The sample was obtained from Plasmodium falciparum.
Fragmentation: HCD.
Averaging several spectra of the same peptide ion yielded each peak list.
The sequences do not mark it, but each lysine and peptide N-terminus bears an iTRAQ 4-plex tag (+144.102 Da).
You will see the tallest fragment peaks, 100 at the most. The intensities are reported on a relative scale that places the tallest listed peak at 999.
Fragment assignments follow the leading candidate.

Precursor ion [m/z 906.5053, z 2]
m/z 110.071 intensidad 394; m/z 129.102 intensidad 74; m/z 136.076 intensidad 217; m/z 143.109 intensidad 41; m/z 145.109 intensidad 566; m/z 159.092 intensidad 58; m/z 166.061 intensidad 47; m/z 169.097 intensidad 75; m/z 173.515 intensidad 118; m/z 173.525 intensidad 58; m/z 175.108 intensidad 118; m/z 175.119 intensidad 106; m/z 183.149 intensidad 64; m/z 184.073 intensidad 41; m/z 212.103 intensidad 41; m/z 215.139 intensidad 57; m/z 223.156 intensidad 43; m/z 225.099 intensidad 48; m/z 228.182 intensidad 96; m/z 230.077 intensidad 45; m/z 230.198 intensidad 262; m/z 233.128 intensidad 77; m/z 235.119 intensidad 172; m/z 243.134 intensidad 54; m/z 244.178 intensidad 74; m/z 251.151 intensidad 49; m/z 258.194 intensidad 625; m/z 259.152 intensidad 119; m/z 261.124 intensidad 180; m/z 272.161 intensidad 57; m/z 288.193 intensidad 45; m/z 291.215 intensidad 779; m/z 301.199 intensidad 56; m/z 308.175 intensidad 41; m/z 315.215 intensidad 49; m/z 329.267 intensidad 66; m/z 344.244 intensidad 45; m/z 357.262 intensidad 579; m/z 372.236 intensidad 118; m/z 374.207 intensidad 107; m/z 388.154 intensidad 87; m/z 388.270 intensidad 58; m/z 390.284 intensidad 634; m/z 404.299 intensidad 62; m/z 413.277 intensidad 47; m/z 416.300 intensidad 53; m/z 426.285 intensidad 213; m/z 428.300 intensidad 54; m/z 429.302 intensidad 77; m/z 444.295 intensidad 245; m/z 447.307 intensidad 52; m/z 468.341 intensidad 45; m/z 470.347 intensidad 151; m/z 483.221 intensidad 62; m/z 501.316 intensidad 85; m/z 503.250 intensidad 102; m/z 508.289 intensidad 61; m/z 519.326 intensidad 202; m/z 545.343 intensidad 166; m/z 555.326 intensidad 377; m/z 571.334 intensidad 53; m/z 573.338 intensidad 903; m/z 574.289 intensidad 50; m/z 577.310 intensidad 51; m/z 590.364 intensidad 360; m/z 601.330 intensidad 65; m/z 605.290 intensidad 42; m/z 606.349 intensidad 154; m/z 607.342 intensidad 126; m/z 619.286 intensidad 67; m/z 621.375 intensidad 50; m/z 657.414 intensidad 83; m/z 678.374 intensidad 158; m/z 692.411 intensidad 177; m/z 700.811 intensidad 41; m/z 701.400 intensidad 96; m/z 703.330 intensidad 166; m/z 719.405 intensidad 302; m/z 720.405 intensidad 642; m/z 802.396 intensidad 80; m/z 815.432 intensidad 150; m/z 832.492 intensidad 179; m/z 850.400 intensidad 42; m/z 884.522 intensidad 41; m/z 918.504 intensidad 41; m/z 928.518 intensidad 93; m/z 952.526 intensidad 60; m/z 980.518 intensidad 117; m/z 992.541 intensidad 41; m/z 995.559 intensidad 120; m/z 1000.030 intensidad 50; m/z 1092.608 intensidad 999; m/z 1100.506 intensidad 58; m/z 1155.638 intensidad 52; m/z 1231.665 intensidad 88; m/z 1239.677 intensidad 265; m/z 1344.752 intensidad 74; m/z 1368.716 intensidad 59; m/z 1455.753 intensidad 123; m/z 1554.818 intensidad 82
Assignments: 291.215 [y1 +K]; 390.284 [y2 +V]; 519.326 [y3 +E]; 590.364 [y4 +A]; 719.405 [y5 +E]; 832.492 [y6 +I]; 995.559 [y7 +Y]; 1092.608 [y8 +P]; 1239.677 [y9 +F]; 1368.716 [y10 +E]; 1455.753 [y11 +S]; 1554.818 [y12 +V]; 258.194 [b1 +L]; 357.262 [b2 +V]; 444.295 [b3 +S]; 573.338 [b4 +E]; 720.405 [b5 +F]; 980.518 [b7 +PY]; 501.316 [y3-H2O]; 701.400 [y5-H2O]; 426.285 [b3-H2O]; 555.326 [b4-H2O]; 230.198 [a1]; 329.267 [a2]; 416.300 [a3]; 545.343 [a4]; 692.411 [a5]; 952.526 [a7]; 215.139 [int(IE-CO)]; 233.128 [int(PY-CO)]; 243.134 [int(IE)]; 261.124 [int(PY)]; 374.207 [int(PYI)]; 503.250 [int(PYIE)]; 574.289 [int(PYIEA)]; 703.330 [int(PYIEAE)]; 136.076 [immonium Y]; 145.109 [cleaved tag]
First choice: LVSEFPYIEAEVK
Reliability: very high
PTMs: only the fixed ones | Elemental formula: C80[13C]6H134N16[15N]2O24 | Calculated monoisotopic mass: 1810.9960 Da | Intensity explained: 69% | Bond coverage: 12 of 12